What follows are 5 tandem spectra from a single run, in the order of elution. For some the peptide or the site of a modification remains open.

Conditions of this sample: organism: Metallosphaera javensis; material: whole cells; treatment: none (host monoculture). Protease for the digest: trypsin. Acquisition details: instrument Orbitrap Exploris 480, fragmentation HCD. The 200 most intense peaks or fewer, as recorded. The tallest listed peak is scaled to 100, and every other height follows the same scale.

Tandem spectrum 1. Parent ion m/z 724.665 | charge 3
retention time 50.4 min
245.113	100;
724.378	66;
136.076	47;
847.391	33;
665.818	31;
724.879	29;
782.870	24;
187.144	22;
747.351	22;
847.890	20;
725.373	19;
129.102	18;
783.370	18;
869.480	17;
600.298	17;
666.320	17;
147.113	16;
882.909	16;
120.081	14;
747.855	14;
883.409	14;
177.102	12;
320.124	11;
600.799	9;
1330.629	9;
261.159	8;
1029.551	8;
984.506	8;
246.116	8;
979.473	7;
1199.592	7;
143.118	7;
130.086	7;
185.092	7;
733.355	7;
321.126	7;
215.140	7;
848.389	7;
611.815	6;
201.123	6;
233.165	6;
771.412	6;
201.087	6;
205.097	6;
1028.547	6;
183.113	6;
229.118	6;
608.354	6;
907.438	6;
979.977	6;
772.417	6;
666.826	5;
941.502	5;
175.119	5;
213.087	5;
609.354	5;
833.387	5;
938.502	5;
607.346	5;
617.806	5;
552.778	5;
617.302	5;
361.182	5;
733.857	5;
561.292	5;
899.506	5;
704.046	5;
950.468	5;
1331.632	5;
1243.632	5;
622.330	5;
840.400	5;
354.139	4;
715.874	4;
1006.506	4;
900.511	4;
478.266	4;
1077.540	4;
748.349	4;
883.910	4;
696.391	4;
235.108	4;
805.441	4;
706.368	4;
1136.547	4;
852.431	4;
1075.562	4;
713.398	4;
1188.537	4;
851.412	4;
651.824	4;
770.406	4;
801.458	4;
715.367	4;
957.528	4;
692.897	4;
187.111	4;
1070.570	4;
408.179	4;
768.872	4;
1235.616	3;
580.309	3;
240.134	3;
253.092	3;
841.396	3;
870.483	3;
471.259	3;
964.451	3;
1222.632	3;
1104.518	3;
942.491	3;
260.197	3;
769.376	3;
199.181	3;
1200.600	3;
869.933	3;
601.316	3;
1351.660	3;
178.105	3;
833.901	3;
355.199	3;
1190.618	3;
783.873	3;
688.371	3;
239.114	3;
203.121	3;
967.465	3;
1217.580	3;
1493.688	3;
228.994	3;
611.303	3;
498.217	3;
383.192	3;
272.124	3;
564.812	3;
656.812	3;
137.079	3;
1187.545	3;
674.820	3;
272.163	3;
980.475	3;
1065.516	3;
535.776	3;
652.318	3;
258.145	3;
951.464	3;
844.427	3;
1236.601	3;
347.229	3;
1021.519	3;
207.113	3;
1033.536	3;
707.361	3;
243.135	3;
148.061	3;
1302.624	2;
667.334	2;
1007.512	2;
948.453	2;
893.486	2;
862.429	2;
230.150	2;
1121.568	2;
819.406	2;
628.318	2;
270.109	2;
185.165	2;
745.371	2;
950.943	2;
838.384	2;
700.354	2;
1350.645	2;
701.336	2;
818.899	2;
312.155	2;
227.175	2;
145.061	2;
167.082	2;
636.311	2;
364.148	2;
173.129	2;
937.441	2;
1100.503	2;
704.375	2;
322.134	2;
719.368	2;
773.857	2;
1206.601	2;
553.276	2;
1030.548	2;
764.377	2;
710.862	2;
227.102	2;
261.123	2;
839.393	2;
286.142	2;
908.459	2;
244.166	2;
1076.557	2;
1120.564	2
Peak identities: 148.061 y1 | 245.113 y2 | 408.179 y3 | 713.398 b6 | 941.502 b8 | 471.259 b8++ | 535.776 b9++ | 1199.592 b10 | 600.298 b10++ | 1330.629 b11 | 665.818 b11++ | 1493.688 b12 | 747.351 b12++ | 782.870 b13++ | 847.391 b14++ | 882.909 b15++ | 227.102 y2-H2O | 183.113 b2-NH3 | 656.812 b11-H2O++ | 773.857 b13-H2O++ | 838.384 b14-H2O++ | 201.087 AE internal | 201.123 DL-CO internal | 207.113 YA-CO internal | 229.118 DL internal | 235.108 YA internal | 261.123 YP internal | 272.124 AEA internal | 364.148 YAE internal | 136.076 immonium Y | 137.079 immonium Y M+1 | 246.116 y2 M+1 | 600.799 b10++ M+1 | 666.320 b11++ M+1 | 666.826 b11++ M+2 | 667.334 b11++ M+3 | 747.855 b12++ M+1 | 783.370 b13++ M+1 | 783.873 b13++ M+2 | 847.890 b14++ M+1 | 848.389 b14++ M+2 | 883.409 b15++ M+1 | 883.910 b15++ M+2 | 1200.600 b10 M+1 | 1331.632 b11 M+1
Possible identities:
* K(+14.02)GIREDLDEEMYAEAYPE (confidence 35%)
* KGIRED(+14.02)LDEEMYAEAYPE (confidence 25%)
* KGIRE(+14.02)DLDEEMYAEAYPE (confidence 15%)
* KGIR(+14.02)EDLDEEMYAEAYPE (confidence 10%)
* anything else (confidence 15%)

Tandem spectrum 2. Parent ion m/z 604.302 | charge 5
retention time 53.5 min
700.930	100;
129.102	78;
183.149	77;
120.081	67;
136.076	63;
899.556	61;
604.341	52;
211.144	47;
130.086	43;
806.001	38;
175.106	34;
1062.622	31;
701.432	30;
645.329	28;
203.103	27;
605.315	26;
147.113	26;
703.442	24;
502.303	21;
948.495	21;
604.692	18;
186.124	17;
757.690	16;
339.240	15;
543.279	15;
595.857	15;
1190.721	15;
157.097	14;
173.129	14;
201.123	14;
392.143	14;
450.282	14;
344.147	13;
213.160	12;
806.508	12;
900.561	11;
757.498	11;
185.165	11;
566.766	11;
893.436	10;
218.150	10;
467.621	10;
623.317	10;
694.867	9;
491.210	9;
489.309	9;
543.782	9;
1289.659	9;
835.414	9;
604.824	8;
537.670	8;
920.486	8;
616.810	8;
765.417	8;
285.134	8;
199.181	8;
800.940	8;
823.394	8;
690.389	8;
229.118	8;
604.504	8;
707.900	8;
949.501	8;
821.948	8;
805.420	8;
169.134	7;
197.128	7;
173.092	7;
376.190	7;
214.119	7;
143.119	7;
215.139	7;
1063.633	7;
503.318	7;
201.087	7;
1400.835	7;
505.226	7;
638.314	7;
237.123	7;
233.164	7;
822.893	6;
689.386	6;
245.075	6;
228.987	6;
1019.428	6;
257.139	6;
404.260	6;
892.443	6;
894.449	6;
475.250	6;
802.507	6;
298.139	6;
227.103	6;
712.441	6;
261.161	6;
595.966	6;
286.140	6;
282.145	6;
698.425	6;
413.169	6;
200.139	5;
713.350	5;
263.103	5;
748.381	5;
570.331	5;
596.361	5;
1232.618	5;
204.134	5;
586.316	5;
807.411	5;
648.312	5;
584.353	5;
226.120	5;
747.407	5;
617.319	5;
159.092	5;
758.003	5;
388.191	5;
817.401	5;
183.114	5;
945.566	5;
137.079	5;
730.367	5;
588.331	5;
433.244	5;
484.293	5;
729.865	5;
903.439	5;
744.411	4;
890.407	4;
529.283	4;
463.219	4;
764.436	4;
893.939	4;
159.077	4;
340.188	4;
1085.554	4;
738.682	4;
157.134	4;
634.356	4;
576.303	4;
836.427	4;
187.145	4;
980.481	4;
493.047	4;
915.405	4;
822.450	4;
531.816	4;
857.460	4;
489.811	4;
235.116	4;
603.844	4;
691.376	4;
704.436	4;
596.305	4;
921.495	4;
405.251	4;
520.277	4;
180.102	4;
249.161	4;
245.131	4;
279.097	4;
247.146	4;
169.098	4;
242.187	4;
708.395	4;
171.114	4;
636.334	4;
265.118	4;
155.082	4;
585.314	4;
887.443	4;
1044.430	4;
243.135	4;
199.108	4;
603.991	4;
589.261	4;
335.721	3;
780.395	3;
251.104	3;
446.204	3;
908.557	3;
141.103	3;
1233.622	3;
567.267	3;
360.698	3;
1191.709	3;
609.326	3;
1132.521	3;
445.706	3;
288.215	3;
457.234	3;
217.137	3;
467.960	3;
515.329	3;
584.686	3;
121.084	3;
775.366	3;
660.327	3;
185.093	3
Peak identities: 147.113 y1 | 218.150 y2 | 638.314 y5 | 775.366 y6 | 388.191 y6++ | 1132.521 y9 | 566.766 y9++ | 623.317 y10++ | 780.395 y13++ | 893.436 y15++ | 595.966 y15+++ | 585.314 b4 | 748.381 b5 | 835.414 b6 | 948.495 b7 | 1085.554 b8 | 543.279 b8++ | 1232.618 b9 | 616.810 b9++ | 729.865 b11++ | 822.893 b13++ | 129.102 y1-H2O | 130.086 y1-NH3 | 200.139 y2-H2O | 201.123 y2-NH3 | 730.367 b5-H2O | 817.401 b6-H2O | 807.411 a6 | 298.139 PEA internal | 413.169 PEAD internal | 120.081 immonium F | 136.076 immonium Y | 159.092 immonium W | 121.084 immonium F M+1 | 137.079 immonium Y M+1 | 543.782 b8++ M+1 | 567.267 y9++ M+1 | 596.305 y15+++ M+1 | 823.394 b13++ M+1 | 893.939 y15++ M+1 | 894.449 y15++ M+2 | 949.501 b7 M+1 | 1233.622 b9 M+1
Possible identities:
* LREWYSIHFPEADKLVED(+14.02)HEQYAK (confidence 20%)
* LREWYSIHFPEADKLVE(+14.02)DHEQYAK (confidence 10%)
* LREWYSIHFPEADK(+14.02)LVEDHEQYAK (confidence 5%)
* anything else (confidence 65%)

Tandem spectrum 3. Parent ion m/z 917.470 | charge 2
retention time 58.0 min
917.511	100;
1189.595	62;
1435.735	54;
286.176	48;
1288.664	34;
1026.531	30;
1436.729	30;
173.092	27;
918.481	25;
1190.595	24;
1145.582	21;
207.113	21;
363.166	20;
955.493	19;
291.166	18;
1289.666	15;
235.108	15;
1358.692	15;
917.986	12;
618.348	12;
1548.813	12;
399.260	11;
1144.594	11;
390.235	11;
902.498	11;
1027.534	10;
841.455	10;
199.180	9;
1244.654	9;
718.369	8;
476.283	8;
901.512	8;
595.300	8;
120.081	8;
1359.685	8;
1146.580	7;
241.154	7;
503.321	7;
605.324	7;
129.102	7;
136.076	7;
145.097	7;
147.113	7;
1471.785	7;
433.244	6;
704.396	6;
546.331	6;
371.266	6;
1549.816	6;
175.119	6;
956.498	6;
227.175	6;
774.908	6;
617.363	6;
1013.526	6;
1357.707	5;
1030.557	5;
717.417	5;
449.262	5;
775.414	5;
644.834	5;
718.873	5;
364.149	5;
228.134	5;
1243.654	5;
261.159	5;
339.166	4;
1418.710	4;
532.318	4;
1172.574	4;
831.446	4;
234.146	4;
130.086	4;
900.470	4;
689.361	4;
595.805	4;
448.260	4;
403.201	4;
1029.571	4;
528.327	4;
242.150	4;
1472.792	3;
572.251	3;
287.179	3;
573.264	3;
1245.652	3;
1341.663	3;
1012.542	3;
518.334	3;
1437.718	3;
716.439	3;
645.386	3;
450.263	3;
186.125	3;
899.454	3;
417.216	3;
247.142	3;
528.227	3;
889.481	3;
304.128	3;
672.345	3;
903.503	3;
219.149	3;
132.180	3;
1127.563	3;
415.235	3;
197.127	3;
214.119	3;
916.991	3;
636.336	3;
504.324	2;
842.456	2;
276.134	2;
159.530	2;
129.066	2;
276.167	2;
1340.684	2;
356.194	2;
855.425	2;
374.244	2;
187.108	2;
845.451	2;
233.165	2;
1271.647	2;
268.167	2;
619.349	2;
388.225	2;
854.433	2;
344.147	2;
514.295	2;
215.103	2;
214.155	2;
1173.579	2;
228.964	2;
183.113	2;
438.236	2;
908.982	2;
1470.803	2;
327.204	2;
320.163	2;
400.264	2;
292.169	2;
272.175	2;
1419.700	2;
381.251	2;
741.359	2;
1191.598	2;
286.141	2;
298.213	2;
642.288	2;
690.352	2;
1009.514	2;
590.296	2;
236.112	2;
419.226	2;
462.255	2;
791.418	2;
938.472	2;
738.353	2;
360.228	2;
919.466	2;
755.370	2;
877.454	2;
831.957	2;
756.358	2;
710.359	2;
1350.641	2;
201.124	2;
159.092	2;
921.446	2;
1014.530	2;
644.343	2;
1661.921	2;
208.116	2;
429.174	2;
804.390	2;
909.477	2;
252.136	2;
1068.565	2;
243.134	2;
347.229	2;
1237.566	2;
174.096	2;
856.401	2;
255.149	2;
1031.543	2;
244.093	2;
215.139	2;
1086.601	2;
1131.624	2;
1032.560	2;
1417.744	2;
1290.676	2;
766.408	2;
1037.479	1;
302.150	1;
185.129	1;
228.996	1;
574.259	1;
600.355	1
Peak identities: 147.113 y1 | 234.146 y2 | 291.166 y3 | 390.235 y4 | 503.321 y5 | 618.348 y6 | 717.417 y7 | 902.498 y9 | 1030.557 y10 | 1145.582 y11 | 1244.654 y12 | 1358.692 y13 | 1471.785 y14 | 235.108 b2 | 363.166 b3 | 590.296 b5 | 689.361 b6 | 804.390 b7 | 129.102 y1-H2O | 130.086 y1-NH3 | 1012.542 y10-H2O | 1013.526 y10-NH3 | 1127.563 y11-H2O | 1340.684 y13-H2O | 1341.663 y13-NH3 | 791.418 y15-H2O++ | 573.264 b5-NH3 | 207.113 a2 | 327.204 LNV internal | 356.194 QLN internal | 429.174 DQGQ internal | 120.081 immonium F | 208.116 a2 M+1 | 236.112 b2 M+1 | 292.169 y3 M+1 | 504.324 y5 M+1 | 619.349 y6 M+1 | 903.503 y9 M+1 | 1014.530 y10-NH3 M+1 | 1146.580 y11 M+1 | 1245.652 y12 M+1 | 1359.685 y13 M+1 | 1472.792 y14 M+1
Possible identities:
* SFQLNVDQGQVN(+0.98)LVGSK (confidence 90%)
* SFQLNVDQGQ(+0.98)VNLVGSK (confidence 5%)
Modifications: deamidation on N12
Calculated mass: 1832.9268 Da

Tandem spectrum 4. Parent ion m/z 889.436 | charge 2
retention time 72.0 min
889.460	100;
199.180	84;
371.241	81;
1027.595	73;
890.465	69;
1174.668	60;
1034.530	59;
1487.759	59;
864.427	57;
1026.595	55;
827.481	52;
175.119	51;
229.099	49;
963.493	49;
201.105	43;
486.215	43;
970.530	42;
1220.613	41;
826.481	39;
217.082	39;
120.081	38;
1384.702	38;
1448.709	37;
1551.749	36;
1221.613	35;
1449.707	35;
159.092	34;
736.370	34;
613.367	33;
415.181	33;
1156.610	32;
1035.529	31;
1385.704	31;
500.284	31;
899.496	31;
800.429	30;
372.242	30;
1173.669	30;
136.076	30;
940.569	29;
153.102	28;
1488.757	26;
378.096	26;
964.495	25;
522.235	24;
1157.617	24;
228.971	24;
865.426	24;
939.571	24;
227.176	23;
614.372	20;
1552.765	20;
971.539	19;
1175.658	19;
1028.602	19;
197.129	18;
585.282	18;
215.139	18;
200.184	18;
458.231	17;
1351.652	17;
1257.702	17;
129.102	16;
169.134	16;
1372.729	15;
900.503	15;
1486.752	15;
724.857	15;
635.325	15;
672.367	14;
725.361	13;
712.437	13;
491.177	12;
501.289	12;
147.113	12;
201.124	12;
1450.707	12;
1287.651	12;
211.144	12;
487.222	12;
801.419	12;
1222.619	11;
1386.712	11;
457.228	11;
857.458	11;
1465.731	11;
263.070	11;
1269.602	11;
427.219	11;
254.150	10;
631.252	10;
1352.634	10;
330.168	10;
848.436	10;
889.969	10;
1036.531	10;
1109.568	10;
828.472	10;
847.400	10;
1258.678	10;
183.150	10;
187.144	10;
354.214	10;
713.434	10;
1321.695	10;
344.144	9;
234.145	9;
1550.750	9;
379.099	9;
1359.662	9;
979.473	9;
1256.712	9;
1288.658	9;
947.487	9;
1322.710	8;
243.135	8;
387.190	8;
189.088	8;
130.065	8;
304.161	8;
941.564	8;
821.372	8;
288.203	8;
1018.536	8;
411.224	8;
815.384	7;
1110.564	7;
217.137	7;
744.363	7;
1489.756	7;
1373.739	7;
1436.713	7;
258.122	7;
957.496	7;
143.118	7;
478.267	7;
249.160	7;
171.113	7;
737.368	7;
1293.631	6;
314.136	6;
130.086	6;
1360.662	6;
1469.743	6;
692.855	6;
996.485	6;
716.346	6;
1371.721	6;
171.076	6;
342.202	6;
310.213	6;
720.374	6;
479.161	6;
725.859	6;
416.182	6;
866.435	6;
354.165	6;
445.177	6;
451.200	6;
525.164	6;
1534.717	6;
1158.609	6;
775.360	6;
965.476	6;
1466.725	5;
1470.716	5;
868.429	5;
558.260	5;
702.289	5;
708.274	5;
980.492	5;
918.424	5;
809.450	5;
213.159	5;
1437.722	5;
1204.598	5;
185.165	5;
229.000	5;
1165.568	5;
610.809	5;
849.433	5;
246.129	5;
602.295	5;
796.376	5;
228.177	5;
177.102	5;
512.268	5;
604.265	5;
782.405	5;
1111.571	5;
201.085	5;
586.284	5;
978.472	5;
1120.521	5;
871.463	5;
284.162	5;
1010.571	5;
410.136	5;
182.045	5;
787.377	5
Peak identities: no ion series assigned
Possible identities: unassigned

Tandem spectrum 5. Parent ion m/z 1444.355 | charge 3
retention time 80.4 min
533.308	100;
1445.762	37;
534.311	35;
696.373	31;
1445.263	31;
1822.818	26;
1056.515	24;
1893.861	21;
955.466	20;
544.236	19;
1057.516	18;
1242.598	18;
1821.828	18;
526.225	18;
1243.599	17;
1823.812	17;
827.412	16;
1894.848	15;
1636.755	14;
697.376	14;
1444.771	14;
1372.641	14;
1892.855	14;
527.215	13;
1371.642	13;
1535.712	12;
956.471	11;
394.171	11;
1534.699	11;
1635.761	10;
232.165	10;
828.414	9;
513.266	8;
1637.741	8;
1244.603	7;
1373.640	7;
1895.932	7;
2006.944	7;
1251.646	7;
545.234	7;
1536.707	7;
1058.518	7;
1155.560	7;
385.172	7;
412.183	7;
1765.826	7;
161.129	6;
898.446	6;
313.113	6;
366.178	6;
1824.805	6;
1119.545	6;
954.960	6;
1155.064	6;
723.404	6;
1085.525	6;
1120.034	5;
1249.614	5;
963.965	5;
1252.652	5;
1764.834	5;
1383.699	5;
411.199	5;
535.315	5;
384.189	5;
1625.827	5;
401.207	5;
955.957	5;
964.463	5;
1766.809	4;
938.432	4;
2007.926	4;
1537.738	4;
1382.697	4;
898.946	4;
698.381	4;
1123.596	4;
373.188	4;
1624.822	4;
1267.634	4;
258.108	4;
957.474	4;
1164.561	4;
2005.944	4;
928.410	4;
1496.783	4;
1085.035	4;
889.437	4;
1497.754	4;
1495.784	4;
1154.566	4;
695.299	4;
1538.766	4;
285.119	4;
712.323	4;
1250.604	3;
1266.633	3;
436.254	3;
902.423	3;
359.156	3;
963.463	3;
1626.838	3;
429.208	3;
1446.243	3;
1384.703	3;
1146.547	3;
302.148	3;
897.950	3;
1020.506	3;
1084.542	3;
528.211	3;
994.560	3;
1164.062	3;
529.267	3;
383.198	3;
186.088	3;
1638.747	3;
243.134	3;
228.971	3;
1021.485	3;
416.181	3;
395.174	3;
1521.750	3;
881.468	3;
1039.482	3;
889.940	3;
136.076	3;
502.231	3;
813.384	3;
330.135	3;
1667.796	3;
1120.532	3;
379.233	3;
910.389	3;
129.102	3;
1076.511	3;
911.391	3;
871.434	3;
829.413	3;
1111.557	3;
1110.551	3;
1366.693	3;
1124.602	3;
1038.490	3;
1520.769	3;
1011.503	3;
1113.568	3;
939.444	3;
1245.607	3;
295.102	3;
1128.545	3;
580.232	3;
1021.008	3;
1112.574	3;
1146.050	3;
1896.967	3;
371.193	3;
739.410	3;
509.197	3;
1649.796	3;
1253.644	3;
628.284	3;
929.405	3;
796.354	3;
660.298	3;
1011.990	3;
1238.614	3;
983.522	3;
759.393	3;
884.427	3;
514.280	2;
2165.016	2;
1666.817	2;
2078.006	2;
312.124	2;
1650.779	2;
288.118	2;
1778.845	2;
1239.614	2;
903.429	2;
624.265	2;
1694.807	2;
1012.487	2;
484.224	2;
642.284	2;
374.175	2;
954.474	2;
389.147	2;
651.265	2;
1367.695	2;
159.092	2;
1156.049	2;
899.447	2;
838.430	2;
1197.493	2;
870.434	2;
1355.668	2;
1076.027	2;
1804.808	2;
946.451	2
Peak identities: no ion series assigned
Possible identities: no peptide assigned